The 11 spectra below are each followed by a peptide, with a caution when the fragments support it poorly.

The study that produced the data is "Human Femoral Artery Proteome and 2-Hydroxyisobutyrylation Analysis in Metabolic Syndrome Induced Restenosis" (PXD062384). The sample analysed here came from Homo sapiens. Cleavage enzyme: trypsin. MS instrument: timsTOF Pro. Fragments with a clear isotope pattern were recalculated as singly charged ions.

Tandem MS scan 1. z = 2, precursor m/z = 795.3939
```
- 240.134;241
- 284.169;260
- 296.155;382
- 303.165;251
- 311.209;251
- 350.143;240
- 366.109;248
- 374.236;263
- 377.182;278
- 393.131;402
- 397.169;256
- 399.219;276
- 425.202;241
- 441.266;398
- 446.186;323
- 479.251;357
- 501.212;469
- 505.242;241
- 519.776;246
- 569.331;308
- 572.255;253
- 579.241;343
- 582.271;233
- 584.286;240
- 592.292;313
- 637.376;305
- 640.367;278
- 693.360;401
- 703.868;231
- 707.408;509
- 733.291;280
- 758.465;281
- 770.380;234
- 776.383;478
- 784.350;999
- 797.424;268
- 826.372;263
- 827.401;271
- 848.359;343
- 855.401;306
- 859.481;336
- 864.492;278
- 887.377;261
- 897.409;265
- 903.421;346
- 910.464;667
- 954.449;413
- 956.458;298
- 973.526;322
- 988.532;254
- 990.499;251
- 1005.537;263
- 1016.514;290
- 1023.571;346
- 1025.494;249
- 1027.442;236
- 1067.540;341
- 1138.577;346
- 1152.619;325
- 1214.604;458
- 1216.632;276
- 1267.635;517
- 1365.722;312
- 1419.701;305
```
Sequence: DFLFLGANVQYM(+15.99)R
How sure: 90%
Formula: C73H108N18O20S
Calculated monoisotopic mass: 1588.7708 Da
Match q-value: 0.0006
Order not shown by the fragments: D1-L3, N8-R13
Assigned peaks:
y(6)	826.372
y(7)	897.409
y(8)	954.449
y(9)	1067.540
y(10)	1214.604
b(6)	693.360
b(4)-H2O	505.242

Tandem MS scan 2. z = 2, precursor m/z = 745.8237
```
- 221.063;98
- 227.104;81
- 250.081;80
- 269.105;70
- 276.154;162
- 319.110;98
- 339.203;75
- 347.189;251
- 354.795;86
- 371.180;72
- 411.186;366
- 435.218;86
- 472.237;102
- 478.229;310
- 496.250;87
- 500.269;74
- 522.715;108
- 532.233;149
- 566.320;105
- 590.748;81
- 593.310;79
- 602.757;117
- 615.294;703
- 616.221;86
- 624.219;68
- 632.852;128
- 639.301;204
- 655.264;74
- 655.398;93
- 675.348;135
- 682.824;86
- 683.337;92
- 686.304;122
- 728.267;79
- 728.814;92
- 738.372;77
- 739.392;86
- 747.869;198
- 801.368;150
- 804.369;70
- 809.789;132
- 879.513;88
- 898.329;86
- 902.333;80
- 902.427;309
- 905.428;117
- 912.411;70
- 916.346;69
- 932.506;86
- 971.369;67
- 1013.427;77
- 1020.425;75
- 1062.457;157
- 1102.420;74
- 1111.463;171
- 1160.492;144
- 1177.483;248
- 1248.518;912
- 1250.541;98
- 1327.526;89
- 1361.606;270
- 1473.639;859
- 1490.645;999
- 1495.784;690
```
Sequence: ELADC(+57.02)TWHMAEK
How sure: 99%
Formula: C63H95N17O21S2
Calculated monoisotopic mass: 1489.6330 Da
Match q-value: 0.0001
Order not shown by the fragments: E11-K12
Assigned peaks:
y(2)	276.154
y(3)	347.189
y(4)	478.229
y(5)	615.294
y(6)	801.368
y(7)	902.427
y(8)	1062.457
y(9)	1177.483
y(10)	1248.518
y(11)	1361.606
b(8)	1013.427
y(8)-H2O++	522.715
b(4)-H2O	411.186
precursor	1490.645

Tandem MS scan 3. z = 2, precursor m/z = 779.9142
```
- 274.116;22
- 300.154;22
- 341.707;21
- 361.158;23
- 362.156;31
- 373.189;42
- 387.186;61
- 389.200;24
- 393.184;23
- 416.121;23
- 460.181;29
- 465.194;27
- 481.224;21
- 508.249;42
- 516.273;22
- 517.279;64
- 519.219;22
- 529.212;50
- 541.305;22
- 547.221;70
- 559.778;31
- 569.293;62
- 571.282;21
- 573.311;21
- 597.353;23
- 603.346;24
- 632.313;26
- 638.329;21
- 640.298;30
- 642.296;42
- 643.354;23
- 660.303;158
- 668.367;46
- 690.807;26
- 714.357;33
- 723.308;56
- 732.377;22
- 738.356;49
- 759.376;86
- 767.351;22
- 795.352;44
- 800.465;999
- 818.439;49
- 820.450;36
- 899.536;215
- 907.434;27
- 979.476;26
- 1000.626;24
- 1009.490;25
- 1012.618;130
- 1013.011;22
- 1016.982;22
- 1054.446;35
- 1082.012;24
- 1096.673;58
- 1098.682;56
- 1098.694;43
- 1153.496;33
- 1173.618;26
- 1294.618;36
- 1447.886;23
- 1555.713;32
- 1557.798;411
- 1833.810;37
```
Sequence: ADLSC(+57.02)LVPATSVAVR
How sure: 90%
Formula: C66H115N19O22S
Calculated monoisotopic mass: 1557.8185 Da
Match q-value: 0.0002
Order not shown by the fragments: A1-L3, P8-R15
Assigned peaks:
y(8)	800.465
y(9)	899.536
y(10)	1012.618
b(3)	300.154
b(4)	387.186
b(5)	547.221
b(6)	660.303
b(7)	759.376
b(5)-H2O	529.212
b(6)-H2O	642.296
a(6)	632.313
internal LSC(+57.02)	361.158
internal C(+57.02)LV	373.189

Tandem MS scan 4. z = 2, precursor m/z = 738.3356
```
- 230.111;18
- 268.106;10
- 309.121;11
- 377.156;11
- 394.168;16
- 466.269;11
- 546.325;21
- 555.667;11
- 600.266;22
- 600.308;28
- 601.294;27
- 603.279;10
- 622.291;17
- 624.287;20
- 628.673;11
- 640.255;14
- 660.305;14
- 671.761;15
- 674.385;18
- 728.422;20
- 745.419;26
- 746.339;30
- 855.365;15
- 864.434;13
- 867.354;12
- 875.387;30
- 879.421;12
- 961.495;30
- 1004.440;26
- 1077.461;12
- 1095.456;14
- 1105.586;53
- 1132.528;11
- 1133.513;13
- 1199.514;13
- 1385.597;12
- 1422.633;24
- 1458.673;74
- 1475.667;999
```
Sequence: TQNKEESYDFSK
How sure: 90%
Formula: C63H94N16O25
Calculated monoisotopic mass: 1474.6576 Da
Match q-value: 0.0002
Order not shown by the fragments: T1-Q2, S7-D9, F10-K12
Assigned peaks:
y(6)	746.339
y(7)	875.387
y(8)	1004.440
y(9)	1132.528
b(2)	230.111
b(5)	601.294
b(9)	1095.456
b(9)-H2O	1077.461
precursor	1475.667

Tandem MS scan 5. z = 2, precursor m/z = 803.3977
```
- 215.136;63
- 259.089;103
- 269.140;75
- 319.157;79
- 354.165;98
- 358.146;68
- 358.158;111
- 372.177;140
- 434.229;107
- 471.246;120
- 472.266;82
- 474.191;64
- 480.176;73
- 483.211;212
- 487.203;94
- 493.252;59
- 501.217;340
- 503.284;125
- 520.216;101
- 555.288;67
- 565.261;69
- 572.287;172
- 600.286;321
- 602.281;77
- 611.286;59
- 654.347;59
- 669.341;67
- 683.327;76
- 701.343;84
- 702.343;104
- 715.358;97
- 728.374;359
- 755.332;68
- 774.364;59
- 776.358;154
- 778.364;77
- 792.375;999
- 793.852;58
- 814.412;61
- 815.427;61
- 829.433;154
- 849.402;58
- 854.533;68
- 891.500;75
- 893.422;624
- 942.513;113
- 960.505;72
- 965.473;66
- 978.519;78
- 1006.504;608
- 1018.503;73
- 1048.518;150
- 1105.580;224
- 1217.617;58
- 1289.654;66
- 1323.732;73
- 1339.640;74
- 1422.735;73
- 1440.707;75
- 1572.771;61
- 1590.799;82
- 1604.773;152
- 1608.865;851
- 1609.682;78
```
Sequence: EIEEVLTPEM(+15.99)LMR
How sure: 50%
Lower-ranked matches: EIEEVLTPEMLM(+15.99)R (40%)
Assigned peaks, taking the likeliest candidate:
y(6)	792.375
y(7)	893.422
y(8)	1006.504
y(9)	1105.580
b(3)	372.177
b(4)	501.217
b(5)	600.286
b(7)	814.412
y(6)-CH4SO	728.374
y(6)-H2O	774.364
y(8)-CH4SO	942.513
b(3)-H2O	354.165
b(4)-H2O	483.211
a(2)	215.136
internal EEV	358.158
internal IEEV	471.246

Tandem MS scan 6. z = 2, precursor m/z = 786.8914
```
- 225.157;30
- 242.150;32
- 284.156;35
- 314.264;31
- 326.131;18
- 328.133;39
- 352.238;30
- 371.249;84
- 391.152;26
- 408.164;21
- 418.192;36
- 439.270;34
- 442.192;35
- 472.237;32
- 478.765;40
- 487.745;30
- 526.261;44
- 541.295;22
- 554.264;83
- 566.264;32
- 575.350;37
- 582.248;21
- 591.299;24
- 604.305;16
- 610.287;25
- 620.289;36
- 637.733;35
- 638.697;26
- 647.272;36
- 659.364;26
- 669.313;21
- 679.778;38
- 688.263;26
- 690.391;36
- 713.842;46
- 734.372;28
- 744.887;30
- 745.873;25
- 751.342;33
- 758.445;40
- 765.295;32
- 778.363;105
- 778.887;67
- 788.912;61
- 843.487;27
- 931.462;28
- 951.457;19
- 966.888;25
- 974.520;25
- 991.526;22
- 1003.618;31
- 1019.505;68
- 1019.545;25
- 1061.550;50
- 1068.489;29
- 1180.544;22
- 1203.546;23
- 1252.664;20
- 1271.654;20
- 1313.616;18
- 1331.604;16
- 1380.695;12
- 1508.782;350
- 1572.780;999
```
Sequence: KLQSTTVM(+15.99)NPYM(+15.99)K
How sure: 99%
Formula: C67H113N17O22S2
Calculated monoisotopic mass: 1571.7688 Da
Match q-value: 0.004
Order not shown by the fragments: K1-L2, S4-T6, M8-N9, P10-M12
Assigned peaks:
y(4)	554.264
y(10)	1203.546
y(11)	1331.604
b(6)	659.364
b(7)	758.445
b(9)	1019.505
b(12)++	713.842
y(6)-CH4SO	751.342
y(8)-CH4SO	951.457
y(12)-CH4SO	1380.695
b(2)-NH3	225.157
b(3)-H2O	352.238
b(4)-H2O	439.270
b(5)-NH3	541.295
a(9)	991.526
precursor	1572.780

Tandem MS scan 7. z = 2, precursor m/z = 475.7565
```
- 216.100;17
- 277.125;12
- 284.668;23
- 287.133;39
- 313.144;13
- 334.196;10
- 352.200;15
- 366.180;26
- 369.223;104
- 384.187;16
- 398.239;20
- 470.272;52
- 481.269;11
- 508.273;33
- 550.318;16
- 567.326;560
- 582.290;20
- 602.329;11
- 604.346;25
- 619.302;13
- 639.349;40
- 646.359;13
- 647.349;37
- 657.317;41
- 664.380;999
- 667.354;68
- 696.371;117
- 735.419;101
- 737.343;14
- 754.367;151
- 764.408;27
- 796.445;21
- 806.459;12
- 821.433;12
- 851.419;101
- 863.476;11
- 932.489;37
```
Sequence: SGAAPPTPPR
How sure: 99%
Formula: C41H67N13O13
Calculated monoisotopic mass: 949.4981 Da
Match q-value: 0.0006
Order not shown by the fragments: P8-R10
Assigned peaks:
y(3)	369.223
y(4)	470.272
y(5)	567.326
y(6)	664.380
y(7)	735.419
y(8)	806.459
y(9)	863.476
b(3)	216.100
b(4)	287.133
b(5)	384.187
b(7)	582.290
y(3)-NH3	352.200
y(6)-H2O	646.359
y(6)-NH3	647.349
b(5)-H2O	366.180

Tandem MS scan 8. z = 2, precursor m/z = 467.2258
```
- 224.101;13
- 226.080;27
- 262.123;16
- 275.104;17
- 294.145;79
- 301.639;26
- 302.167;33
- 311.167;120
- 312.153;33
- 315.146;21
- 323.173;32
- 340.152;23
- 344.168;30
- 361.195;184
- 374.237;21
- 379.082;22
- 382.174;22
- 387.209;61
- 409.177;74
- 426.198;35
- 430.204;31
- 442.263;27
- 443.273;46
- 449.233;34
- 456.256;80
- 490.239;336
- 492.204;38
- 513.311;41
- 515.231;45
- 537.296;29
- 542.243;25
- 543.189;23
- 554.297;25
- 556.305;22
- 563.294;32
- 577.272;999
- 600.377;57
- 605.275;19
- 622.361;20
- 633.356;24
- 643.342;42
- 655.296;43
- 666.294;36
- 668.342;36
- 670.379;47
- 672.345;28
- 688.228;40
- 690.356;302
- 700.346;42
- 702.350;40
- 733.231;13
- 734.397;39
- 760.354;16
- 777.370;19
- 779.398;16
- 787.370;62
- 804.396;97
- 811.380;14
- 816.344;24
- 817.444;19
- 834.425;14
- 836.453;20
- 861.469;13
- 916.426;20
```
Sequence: ENISEWR
How sure: 99%
Formula: C40H60N12O14
Calculated monoisotopic mass: 932.4352 Da
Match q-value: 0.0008
Order not shown by the fragments: W6-R7
Assigned peaks:
y(2)	361.195
y(3)	490.239
y(4)	577.272
y(5)	690.356
y(6)	804.396
y(2)-NH3	344.168
y(5)-H2O	672.345
y(6)-NH3	787.370
b(2)-H2O	226.080
b(3)-NH3	340.152
b(4)-H2O	426.198

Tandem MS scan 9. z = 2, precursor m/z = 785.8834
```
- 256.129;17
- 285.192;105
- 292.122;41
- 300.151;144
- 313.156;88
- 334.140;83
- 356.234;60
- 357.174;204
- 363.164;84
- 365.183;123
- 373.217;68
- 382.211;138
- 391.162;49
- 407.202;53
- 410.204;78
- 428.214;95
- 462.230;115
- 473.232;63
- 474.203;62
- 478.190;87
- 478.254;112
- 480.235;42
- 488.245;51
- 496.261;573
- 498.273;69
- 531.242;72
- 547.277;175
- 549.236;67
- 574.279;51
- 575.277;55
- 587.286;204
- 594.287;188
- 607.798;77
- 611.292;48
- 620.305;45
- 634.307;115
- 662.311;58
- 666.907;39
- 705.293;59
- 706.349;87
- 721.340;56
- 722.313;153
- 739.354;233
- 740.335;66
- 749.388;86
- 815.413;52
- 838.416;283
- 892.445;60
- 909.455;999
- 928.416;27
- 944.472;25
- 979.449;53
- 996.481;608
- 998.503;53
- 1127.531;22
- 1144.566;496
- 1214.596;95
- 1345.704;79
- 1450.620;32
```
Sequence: GALDAFSAVQDPHSR
How sure: 99%
Formula: C67H103N21O23
Calculated monoisotopic mass: 1569.7536 Da
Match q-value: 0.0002
Order not shown by the fragments: G1-D4, P12-R15
Assigned peaks:
y(4)	496.261
y(5)	611.292
y(6)	739.354
y(7)	838.416
y(8)	909.455
y(9)	996.481
y(11)	1214.596
y(11)++	607.798
b(4)	357.174
b(5)	428.214
b(6)	575.277
b(7)	662.311
y(4)-H2O	478.254
y(6)-H2O	721.340
y(6)-NH3	722.313
y(8)-NH3	892.445
y(9)-NH3	979.449
b(5)-H2O	410.204
internal DAF	334.140

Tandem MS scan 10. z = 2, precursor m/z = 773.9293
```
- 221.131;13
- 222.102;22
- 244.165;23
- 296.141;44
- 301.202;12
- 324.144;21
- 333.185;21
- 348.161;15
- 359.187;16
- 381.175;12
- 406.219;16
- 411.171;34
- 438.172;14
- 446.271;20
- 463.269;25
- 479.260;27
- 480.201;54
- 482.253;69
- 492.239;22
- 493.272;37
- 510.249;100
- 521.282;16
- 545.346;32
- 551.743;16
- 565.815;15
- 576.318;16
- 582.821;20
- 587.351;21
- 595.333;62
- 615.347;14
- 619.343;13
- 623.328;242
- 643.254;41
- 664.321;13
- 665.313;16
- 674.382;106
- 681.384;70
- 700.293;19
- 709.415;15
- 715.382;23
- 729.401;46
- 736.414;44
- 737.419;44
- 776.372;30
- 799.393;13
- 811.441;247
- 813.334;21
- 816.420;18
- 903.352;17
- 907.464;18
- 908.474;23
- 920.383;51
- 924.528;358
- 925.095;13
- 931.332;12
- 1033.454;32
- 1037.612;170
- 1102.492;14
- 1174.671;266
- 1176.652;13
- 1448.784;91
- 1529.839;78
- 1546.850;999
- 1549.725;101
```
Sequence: VSWHLLHEVLTGR
How sure: 99%
Formula: C71H111N21O18
Calculated monoisotopic mass: 1545.8416 Da
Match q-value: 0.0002
Order not shown by the fragments: V1-W3, T11-R13
Assigned peaks:
y(3)	333.185
y(4)	446.271
y(5)	545.346
y(6)	674.382
y(7)	811.441
y(7)++	406.219
y(8)	924.528
y(9)	1037.612
y(10)	1174.671
b(4)	510.249
b(5)	623.328
b(6)	736.414
y(12)-H2O++	715.382
b(4)-H2O	492.239
a(4)	482.253
a(5)	595.333
precursor	1546.850
internal WH	324.144
internal LHEV	479.260

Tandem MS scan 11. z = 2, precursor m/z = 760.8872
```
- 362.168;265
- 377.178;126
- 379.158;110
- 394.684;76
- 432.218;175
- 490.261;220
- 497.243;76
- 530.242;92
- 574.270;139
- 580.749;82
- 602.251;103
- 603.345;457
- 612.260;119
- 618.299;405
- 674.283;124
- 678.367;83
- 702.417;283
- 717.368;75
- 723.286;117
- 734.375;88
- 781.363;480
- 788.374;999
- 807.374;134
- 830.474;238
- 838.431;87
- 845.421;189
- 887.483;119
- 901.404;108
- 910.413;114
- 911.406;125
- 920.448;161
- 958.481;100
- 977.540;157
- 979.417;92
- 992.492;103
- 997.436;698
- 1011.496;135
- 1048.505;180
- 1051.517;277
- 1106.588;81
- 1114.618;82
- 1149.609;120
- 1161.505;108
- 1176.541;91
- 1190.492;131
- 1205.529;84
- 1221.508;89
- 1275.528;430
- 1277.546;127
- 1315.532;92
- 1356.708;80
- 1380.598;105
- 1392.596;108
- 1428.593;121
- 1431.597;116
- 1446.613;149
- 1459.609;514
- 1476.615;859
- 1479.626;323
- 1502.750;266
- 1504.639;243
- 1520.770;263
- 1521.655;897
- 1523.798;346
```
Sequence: IDGSGNFQVLLSDR
How sure: 90%
Formula: C65H105N19O23
Calculated monoisotopic mass: 1519.7631 Da
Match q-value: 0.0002
Order not shown by the fragments: I1-N6, S12-R14
Assigned peaks:
y(3)	377.178
y(4)	490.261
y(5)	603.345
y(6)	702.417
y(7)	830.474
y(8)	977.540
b(7)-NH3	674.283
b(9)-NH3	901.404
precursor	1520.770